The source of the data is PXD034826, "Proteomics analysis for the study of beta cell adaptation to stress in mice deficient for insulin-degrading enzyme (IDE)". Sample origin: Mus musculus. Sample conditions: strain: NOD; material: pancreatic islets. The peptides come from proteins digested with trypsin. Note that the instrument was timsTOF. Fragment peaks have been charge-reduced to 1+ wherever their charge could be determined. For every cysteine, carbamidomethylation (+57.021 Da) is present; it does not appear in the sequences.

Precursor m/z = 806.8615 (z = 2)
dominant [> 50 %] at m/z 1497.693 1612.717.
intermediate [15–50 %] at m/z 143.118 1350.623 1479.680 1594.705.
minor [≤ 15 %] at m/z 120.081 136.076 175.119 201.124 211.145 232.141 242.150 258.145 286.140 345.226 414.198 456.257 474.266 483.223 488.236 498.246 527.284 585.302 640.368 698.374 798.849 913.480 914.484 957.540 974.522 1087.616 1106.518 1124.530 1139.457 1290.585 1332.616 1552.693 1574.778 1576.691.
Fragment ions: 120.081 Imm-F, 175.119 y1, 232.141 y2, 345.226 y3, 456.257 y4-H2O, 474.266 y4, 585.302 y5-H2O, 957.540 y9, 1106.518 y10-H2O, 1124.530 y10, 1139.457 b10, 1332.616 y12-H2O, 1350.623 y12, 1479.680 y13-H2O, 1497.693 y13, 1612.717 p
Putative IDs:
1. DFPEEVAIAEELGR + a calcium ion in place of two protons (+37.947 Da) (site open) - 90%
Protein match: Pro-glucagon (Gcg, P55095); Organism: Mus musculus